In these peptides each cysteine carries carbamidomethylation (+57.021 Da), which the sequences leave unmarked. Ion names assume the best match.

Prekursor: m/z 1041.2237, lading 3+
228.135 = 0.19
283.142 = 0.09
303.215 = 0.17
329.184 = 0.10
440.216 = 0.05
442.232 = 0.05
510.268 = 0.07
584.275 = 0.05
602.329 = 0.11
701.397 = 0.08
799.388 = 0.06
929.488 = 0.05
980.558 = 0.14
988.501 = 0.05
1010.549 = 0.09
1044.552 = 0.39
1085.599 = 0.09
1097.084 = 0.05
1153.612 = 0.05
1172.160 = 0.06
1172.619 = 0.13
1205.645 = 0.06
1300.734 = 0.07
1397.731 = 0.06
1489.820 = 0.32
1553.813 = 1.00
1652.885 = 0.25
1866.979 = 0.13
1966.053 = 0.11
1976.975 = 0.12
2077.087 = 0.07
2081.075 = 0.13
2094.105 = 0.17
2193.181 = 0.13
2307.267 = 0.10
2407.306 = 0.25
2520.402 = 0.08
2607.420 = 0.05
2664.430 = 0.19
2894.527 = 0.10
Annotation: 303.215 [y2 +KR], 602.329 [y5 +SPD], 701.397 [y6 +V], 1044.552 [y9 +PM[Oxidation]V], 1172.619 [y10 +Q], 1553.813 [y14], 1652.885 [y15 +V], 1866.979 [y17 +VD], 1966.053 [y18 +V], 2094.105 [y19 +Q], 2193.181 [y20 +V], 1097.084 [y20^2], 1153.612 [y21^2 +L], 2407.306 [y22 +T], 2520.402 [y23 +L], 2664.430 [y25 +GS], 2894.527 [y27 +TE], 228.135 [b2 +LN], 329.184 [b3 +T], 929.488 [b9], 2607.420 [b25], 980.558 [y9-64], 1489.820 [y14-64], 2077.087 [y19-17], 440.216 [b4-18], 584.275 [b6-18], 799.388 [b8-17], 1010.549 [b10-18], 283.142 [int. PGQ], 442.232 [int. QVVD], 510.268 [int. PGQVQ]
Candidates, best first:
1. LNTEGSLTLVQVVDVPGQVQPM[Oxidation]VVSPDKR 99%
Modifications: oxidation on M22 | Calculated mass: 3120.6489 Da | Backbone bonds with an ion: 18 of 28 | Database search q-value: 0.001 | Protein's organism: Enterobacter cloacae | Residues whose order the peaks leave open: L1-N2, G5-S6, V13-D14, P16-V19, P21-V23, P26-D27, K28-R29

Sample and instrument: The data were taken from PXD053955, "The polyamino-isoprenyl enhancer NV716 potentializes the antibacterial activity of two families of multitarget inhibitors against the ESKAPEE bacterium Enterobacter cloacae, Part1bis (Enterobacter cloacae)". Source organism: Enterobacter cloacae. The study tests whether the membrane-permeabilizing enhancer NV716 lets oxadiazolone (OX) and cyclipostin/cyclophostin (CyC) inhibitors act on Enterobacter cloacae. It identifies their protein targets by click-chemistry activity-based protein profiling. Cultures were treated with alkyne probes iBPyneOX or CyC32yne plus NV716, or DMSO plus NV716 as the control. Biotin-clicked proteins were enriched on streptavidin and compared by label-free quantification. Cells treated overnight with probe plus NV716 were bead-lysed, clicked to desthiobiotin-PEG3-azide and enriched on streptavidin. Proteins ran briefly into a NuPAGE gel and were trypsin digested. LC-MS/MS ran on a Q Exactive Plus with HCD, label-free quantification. Sample details: strain: ATCC 23355; material: cell lysate; extract: streptavidin enrichment of click-labelled proteins. Protein cleavage by trypsin. Acquisition instrument: Q Exactive Plus. Fragment peaks have been charge-reduced to 1+ wherever their charge could be determined.